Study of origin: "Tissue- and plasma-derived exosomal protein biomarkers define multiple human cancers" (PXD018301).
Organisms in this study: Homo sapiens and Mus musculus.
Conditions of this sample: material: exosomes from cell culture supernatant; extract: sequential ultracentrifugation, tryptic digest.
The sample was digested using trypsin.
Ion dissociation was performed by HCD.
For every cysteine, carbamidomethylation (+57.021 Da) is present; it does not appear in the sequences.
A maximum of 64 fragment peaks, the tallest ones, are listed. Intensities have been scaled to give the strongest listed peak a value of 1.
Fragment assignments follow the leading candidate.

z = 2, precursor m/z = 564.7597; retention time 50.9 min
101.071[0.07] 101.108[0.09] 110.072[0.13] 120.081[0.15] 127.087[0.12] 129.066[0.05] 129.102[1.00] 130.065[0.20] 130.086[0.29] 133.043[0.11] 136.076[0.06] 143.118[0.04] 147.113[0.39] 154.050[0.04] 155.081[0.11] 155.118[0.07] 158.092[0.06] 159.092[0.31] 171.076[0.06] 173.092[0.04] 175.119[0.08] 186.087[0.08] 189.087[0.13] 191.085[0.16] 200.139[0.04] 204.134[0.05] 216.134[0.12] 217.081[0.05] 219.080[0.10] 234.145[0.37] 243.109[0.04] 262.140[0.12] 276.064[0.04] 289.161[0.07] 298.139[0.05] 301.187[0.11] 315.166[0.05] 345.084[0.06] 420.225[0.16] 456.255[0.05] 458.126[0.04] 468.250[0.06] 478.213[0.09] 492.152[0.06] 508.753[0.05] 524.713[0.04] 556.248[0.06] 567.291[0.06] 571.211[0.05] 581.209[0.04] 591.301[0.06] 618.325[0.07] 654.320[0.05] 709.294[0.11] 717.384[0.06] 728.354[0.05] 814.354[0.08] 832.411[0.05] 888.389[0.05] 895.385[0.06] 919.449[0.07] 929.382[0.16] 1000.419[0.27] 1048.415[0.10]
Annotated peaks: 147.113 -> y1 +K; 234.145 -> y2 +S; 420.225 -> y3 +W; 567.291 -> y4 +F; 654.320 -> y5 +S; 814.354 -> y6 +C; 929.382 -> y7 +D; 1000.419 -> y8 +A; 200.139 -> b2 +KA; 315.166 -> b3 +D; 709.294 -> b6 +CSF; 129.102 -> y1-H2O; 130.086 -> y1-NH3; 216.134 -> y2-H2O; 298.139 -> b3-NH3; 101.108 -> a1; 556.248 -> p-NH3++; 276.064 -> internal DC; 120.081 -> immonium F; 133.043 -> immonium C(cam); 159.092 -> immonium W
Hits:
1) KADCSFWSK | 99%
Mods: only the fixed ones; Calculated monoisotopic mass: 1127.5070 Da; Explained intensity: 56%; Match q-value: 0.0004; Protein: Thyroglobulin (TG, P01266); Measured neutral mass: 1127.505 Da